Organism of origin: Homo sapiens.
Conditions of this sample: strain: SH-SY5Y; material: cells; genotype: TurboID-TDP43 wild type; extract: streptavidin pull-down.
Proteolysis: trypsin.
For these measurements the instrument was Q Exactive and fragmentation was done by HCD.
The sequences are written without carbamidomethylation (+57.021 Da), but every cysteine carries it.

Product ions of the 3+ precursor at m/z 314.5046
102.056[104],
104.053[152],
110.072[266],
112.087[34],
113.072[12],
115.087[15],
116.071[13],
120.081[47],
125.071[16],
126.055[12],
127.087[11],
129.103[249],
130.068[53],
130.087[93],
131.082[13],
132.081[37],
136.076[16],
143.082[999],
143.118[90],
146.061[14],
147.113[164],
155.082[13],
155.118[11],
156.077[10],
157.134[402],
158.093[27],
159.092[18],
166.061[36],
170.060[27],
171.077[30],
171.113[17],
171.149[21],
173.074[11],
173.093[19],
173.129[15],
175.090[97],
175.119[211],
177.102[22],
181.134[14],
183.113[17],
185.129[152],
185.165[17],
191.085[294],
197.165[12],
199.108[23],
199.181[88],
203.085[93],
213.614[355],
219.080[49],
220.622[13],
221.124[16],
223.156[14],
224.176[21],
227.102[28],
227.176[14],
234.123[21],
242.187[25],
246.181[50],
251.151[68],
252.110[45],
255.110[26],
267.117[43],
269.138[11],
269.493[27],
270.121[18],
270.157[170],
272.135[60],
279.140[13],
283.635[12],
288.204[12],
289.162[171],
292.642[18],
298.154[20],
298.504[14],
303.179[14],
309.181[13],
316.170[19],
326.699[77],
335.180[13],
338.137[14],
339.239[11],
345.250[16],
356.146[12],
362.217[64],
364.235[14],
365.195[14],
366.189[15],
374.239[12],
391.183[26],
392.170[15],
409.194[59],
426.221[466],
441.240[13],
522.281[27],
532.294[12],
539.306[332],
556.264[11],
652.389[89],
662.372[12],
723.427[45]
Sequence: SMALIHNR
Conf.: near certain, 99%
Molecular formula: C39H68N14O11S
Calculated mass: 940.4913 Da
Precursor error: +0.7 ppm
Species: Homo sapiens
Neutral mass: 940.492 Da
Peak identities:
ion	m/z
imm(M)	104.053
imm(H)	110.072
imm(R-NH3)	112.087
internal AL-CO	157.134
y1-NH3	158.093
internal MA-CO	175.090
y1	175.119
internal AL	185.129
a2	191.085
internal LI-CO	199.181
internal MA	203.085
y3++	213.614
b2	219.080
internal IH-CO	223.156
internal LI	227.176
internal IH	251.151
internal HN	252.110
y4++	270.157
y2-NH3	272.135
y2	289.162
internal MAL	316.170
y5++	326.699
y6++	362.217
internal LIH	364.235
internal IHN	365.195
y3-NH3	409.194
y3	426.221
y4-NH3	522.281
y4	539.306
y5	652.389
y6	723.427